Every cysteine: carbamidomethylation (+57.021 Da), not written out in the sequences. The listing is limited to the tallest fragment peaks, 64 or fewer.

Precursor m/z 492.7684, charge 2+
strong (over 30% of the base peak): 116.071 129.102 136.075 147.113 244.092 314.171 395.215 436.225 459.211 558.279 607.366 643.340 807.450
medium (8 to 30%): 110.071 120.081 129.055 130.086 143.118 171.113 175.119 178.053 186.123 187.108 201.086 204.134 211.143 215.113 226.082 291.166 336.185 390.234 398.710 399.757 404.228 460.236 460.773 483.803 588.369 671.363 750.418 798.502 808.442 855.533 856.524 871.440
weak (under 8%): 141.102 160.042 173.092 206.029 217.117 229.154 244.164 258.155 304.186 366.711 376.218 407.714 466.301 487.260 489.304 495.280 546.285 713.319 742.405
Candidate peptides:
- LGE(me)LVHM(ox)R [0.90]
Molecular formula: C42H73N13O12S
Monoisotopic mass: 983.5222 Da
Precursor error: +0.0 ppm
Intensity explained: 40%
Backbone bonds with an ion: 6 of 7
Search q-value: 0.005
Species: Dictyostelium discoideum
Precursor neutral mass: 983.522 Da
Order not shown by the fragments: H6-M7
Annotated peaks: 175.119 is y1, 459.211 is y3, 558.279 is y4, 671.363 is y5, 336.185 is y5++, 407.714 is y6++, 871.440 is y7, 436.225 is y7++, 171.113 is b2, 314.171 is b3, 258.155 is y2-CH4SO, 395.215 is y3-CH4SO, 607.366 is y5-CH4SO, 304.186 is y5-CH4SO++, 750.418 is y6-CH4SO, 398.710 is y6-H2O++, 404.228 is y7-CH4SO++, 143.118 is a2, 110.071 is immonium H

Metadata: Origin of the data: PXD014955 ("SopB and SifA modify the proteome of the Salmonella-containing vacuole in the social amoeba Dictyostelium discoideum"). Species listed for the study: Dictyostelium discoideum and Salmonella enterica subsp. enterica serovar Typhimurium str. 14028S. Sample details: fraction: gel slice 7. Peptides were generated by digestion with trypsin. Spectra from Q Exactive, fragmentation method HCD.